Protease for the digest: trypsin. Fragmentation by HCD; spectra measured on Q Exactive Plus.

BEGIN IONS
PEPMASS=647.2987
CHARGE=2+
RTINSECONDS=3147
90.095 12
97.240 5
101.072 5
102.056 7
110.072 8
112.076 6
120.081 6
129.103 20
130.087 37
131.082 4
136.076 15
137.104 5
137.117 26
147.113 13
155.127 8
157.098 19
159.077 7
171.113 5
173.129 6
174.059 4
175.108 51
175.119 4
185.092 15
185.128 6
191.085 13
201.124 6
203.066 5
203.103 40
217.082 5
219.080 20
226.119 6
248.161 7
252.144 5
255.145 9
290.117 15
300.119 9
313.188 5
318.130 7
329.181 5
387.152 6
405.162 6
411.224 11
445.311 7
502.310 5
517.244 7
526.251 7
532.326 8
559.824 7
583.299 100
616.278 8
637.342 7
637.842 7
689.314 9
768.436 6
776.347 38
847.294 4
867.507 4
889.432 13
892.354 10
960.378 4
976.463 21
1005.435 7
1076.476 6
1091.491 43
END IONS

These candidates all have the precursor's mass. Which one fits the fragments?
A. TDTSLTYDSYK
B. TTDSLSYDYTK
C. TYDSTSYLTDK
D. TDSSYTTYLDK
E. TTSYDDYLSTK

Answer: B
b and y ions matched: 7 for A, 12 for B, 1 for C, 2 for D and 4 for E.

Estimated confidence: 99%
Fragment annotation:
ion	m/z
y1-H2O	129.103
y1-NH3	130.087
imm(Y)	136.076
y1	147.113
int. SL-CO	173.129
a2	175.108
b2-H2O	185.092
int. SL	201.124
int. DS	203.066
b2	203.103
int. TD	217.082
y2	248.161
b3-H2O	300.119
b3	318.130
b4-H2O	387.152
b4	405.162
y3	411.224
y4	526.251
y5	689.314
y6	776.347
y7	889.432
y8	976.463
y9	1091.491